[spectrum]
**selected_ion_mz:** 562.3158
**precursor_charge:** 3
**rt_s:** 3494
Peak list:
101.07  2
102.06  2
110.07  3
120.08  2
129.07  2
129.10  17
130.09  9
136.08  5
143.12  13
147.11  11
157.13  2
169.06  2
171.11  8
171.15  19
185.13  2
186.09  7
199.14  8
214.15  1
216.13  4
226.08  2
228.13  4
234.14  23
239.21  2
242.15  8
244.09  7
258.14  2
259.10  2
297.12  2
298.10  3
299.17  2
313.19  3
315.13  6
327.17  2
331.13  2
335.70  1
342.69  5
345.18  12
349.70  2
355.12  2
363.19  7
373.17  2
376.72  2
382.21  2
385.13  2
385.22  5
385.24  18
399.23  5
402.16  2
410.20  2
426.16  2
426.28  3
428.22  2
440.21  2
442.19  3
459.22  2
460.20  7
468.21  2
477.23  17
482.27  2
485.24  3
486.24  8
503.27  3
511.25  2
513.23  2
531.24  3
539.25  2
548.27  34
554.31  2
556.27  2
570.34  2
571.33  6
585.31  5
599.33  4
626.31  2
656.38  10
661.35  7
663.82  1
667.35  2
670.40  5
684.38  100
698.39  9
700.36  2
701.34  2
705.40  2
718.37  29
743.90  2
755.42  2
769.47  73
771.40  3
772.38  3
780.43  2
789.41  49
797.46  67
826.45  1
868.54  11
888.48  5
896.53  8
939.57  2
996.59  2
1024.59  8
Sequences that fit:
- VVARSGNIVAGIANESK (confident, 99%)
PTMs: none; Calculated monoisotopic mass: 1683.9268 Da; Taxon: Mus musculus
Explained peaks: {"101.07": "internal AG-28", "102.06": "Imm-E", "129.07": "internal AG", "129.10": "y1-18", "130.09": "y1-17", "143.12": "internal VA-28", "147.11": "y1", "157.13": "internal IA-28", "171.11": "internal VA", "171.15": "a2", "185.13": "internal IA", "186.09": "internal AN", "199.14": "b2", "216.13": "y2-18", "226.08": "internal NE-18", "228.13": "internal NI", "234.14": "y2", "242.15": "internal AGI", "244.09": "internal NE", "259.10": "internal SGN", "297.12": "internal ANE-18", "299.17": "internal IAN", "313.19": "internal AGIA", "315.13": "internal ANE", "331.13": "internal NES", "342.69": "b7^2", "345.18": "y3-18", "363.19": "y3", "399.23": "b8^2", "402.16": "internal ANES", "426.28": "b4", "459.22": "y4-18", "460.20": "y4-17", "477.23": "y4", "531.24": "y5-17", "548.27": "y5", "570.34": "b6", "656.38": "a7", "661.35": "y6", "667.35": "b7-17", "684.38": "b7", "700.36": "y7-18", "701.34": "y7-17", "718.37": "y7", "743.90": "y15^2", "769.47": "a8", "771.40": "y8-18", "772.38": "y8-17", "780.43": "b8-17", "789.41": "y8", "797.46": "b8", "868.54": "a9", "888.48": "y9", "896.53": "b9", "996.59": "a11", "1024.59": "b11"}

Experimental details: The origin of the sample is Mus musculus. The study measures protein turnover and expression of intestinal epithelial cell proteins in mice by in vivo stable isotope labelling over time. Five intestinal segments are compared, and germ-free mice are compared with conventionally raised mice. Experimental condition: fraction: SAX fraction pH 11. enzyme=trypsin. Fragmented by HCD.